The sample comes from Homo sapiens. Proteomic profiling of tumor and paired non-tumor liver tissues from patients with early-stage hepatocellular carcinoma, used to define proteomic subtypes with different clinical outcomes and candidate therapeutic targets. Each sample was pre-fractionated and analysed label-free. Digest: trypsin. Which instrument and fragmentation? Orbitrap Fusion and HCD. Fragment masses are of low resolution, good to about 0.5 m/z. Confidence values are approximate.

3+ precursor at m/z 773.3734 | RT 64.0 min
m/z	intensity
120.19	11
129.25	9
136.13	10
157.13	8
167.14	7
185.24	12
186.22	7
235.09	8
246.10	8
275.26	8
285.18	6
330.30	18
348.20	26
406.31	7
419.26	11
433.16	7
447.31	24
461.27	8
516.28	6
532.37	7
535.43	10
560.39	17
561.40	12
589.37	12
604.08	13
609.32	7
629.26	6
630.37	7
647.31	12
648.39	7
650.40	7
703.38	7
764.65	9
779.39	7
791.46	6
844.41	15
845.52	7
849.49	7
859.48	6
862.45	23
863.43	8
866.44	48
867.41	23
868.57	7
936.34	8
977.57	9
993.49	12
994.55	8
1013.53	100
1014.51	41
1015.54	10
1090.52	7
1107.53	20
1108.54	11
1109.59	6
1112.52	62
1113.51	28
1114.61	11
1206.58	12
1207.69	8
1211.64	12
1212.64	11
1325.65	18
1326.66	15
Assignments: y2 +KK 275.26; y3 +M 406.31; y4 +E 535.43; y5 +D 650.40; y6 +E 779.39; y7 +S 866.44; y8 +F 1013.53; y9 +V 1112.52; y10 +V 1211.64; y11 +N 1325.65; y13(2+) +AM 764.65; y17(2+) 936.34; b2 +PS 185.24; b3 +Y 348.20; b4 +V 447.31; b5 +L 560.39; b6 +S 647.31; b8 +GS 791.46; b9 +A 862.45; b10 +M 993.49; b11 +N 1107.53; b12 +V 1206.58; b12(2+) 604.08; y7-17 849.49; b2-18 167.14; b9-18 844.41; b11-17 1090.52; a2 157.13; a4 419.26; a5 532.37; imm(F) 120.19; imm(Y) 136.13; b9-18 13C 845.52; b9 13C 863.43; y7 13C 867.41; b10 13C 994.55; y8 13C 1014.51; b11 13C 1108.54; y9 13C 1113.51; b12 13C 1207.69; y10 13C 1212.64; y11 13C 1326.66
Proposed peptide: PSYVLSGSAMNVVFSEDEMKK (prob. 99%)
Precursor mass error: +0.6 ppm
Explained intensity: 80%
Bonds covered: 17 of 20
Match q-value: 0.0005
From protein: Carbamoyl-phosphate synthase [ammonia], mitochondrial (CPS1, P31327)
Residues: 1130-1150
Stretches of unproven order: P1-S2, G7-S8